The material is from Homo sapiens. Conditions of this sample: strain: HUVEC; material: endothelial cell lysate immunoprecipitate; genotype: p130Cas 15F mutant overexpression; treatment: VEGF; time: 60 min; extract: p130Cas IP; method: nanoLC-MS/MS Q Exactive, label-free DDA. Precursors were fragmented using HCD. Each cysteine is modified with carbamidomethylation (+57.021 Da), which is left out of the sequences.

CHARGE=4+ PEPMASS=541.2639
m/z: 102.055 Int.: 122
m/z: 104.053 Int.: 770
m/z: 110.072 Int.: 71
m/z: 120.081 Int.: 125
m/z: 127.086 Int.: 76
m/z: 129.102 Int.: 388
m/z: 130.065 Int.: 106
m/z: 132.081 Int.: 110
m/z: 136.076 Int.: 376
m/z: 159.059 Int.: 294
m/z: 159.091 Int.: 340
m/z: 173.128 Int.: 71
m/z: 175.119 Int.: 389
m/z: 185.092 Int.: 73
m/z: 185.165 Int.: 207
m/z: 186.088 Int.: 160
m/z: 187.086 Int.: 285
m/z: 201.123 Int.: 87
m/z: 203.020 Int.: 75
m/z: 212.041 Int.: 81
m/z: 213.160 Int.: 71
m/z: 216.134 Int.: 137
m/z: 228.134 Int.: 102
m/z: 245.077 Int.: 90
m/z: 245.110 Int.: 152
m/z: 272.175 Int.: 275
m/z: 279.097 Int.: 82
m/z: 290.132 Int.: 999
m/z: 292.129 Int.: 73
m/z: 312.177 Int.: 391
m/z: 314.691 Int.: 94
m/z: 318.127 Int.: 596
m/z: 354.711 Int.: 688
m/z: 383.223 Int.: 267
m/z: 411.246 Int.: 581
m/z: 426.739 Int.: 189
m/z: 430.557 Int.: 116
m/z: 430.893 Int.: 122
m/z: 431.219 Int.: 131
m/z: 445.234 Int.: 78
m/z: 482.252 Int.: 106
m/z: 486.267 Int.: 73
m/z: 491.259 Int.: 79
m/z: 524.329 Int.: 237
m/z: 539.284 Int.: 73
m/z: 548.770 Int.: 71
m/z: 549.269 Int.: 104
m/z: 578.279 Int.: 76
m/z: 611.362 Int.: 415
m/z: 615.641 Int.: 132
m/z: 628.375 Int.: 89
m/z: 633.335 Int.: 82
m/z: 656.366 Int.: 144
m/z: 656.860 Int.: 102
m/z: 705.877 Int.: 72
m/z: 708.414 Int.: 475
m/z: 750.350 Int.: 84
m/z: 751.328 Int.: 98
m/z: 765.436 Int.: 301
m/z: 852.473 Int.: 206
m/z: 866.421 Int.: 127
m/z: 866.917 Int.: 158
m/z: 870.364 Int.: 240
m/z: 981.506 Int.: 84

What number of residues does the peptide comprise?
Number of residues: 18.

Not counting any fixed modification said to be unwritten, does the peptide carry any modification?
No, none to report.

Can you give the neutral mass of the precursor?
Applying (m/z − 1.00728) × 4 yields 2161.026 Da.

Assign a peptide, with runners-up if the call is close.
{"MWISKQEYDESGPSIVHR": "99%"}

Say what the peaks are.
102.055 -> immonium E | 104.053 -> immonium M | 110.072 -> immonium H | 136.076 -> immonium Y | 159.091 -> immonium W | 173.128 -> internal-IS-CO | 175.119 -> y(1) | 185.092 -> internal-PS | 185.165 -> internal-IV-CO | 201.123 -> internal-IS | 213.160 -> internal-IV | 216.134 -> internal-SK | 245.077 -> internal-DE | 279.097 -> internal-YD | 290.132 -> a(2) | 312.177 -> y(2) | 318.127 -> b(2) | 354.711 -> y(6)(2+) | 383.223 -> y(7)(2+) | 411.246 -> y(3) | 426.739 -> y(8)(2+) | 482.252 -> y(9)-H2O(2+) | 491.259 -> y(9)(2+) | 524.329 -> y(4) | 548.770 -> y(10)(2+) | 549.269 -> internal-KQEY | 611.362 -> y(5) | 615.641 -> y(16)(3+) | 708.414 -> y(6) | 765.436 -> y(7) | 852.473 -> y(8) | 866.421 -> y(15)(2+) | 866.917 -> y(15)(2+) 13C | 981.506 -> y(9)

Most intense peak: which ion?
m/z 290.132 is identified as a(2), representing the first 2 residues (MW), charge 1+, minus CO.